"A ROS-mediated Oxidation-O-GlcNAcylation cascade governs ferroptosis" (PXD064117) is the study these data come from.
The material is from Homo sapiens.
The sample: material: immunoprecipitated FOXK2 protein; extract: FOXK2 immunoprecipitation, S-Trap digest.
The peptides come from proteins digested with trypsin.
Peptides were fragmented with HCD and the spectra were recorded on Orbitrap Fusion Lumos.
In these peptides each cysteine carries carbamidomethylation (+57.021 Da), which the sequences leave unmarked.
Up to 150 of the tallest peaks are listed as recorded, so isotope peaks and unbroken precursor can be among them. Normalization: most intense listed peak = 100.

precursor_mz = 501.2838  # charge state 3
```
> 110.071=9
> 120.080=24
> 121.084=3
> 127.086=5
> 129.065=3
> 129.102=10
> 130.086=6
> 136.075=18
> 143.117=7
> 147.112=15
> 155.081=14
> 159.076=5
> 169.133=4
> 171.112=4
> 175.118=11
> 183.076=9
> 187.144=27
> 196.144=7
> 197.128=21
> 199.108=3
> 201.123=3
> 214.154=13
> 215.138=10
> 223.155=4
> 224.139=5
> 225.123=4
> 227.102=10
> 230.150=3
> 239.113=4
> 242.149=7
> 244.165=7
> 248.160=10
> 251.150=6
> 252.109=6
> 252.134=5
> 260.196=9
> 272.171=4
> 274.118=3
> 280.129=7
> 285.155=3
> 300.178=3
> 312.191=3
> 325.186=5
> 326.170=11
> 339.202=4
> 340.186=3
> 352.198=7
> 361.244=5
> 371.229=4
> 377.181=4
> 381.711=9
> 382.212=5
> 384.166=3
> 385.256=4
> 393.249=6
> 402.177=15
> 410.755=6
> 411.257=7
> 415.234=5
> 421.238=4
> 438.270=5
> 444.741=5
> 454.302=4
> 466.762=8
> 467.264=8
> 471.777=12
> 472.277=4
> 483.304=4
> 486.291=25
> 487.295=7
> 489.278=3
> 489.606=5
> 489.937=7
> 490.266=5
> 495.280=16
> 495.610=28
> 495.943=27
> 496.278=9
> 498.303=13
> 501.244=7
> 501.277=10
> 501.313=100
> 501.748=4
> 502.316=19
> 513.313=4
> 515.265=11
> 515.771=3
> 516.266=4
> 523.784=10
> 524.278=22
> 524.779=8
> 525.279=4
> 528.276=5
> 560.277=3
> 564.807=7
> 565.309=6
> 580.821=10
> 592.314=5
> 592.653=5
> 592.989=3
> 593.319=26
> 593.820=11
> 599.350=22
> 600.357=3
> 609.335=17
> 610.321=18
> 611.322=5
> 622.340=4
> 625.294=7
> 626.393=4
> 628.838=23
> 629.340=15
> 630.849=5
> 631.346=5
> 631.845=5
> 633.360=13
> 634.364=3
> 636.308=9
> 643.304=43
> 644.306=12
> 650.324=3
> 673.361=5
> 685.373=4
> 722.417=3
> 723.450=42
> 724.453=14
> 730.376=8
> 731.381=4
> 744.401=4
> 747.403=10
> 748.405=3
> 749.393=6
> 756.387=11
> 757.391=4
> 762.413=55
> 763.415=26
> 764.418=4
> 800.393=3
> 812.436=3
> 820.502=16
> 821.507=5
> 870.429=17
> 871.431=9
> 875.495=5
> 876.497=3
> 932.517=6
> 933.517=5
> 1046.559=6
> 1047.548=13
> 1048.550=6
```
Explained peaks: 110.071 immonium H, 129.102 y1-H2O, 130.086 y1-NH3, 136.075 immonium Y, 147.112 y1, 214.154 a2, 224.139 b2-H2O, 225.123 b2-NH3, 230.150 y2-H2O, 242.149 b2, 248.160 y2, 285.155 LNG internal, 300.178 y5(2+), 325.186 b3-H2O, 326.170 b3-NH3, 352.198 THI internal, 361.244 y3, 381.711 y6(2+), 382.212 y6(2+) 13C, 384.166 YTH-H2O internal, 402.177 YTH internal, 438.270 b4-H2O, 466.762 y8(2+), 467.264 y8(2+) 13C, 495.280 prec-H2O(3+), 495.610 prec-NH3(3+), 495.943 prec-NH3(3+) 13C, 496.278 prec-NH3(3+) 13C2, 498.303 y4, 515.265 y9-NH3(2+), 515.771 y9-NH3(2+) 13C, 523.784 y9(2+), 599.350 y5, 600.357 y5 13C, 609.335 b6-H2O, 610.321 b6-NH3, 611.322 b6-NH3 13C, 622.340 y11-NH3(2+), 630.849 y11(2+), 631.346 y11(2+) 13C, 631.845 y11(2+) 13C2, 722.417 b7-H2O, 744.401 y6-H2O, 762.413 y6, 763.415 y6 13C, 764.418 y6 13C2, 875.495 y7, 876.497 y7 13C, 932.517 y8, 933.517 y8 13C, 1046.559 y9
Top candidate: QLTLNGIYTHITK
Conf.: near certain
Modified residues: none
Chemical formula: C68H112N18O20
Monoisotopic mass: 1500.8300 Da
Precursor mass error: -0.3 ppm
Explained intensity: 35%
Cleavages seen: 10 of 12
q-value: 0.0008
From protein: Forkhead box protein K2 (FOXK2, Q01167)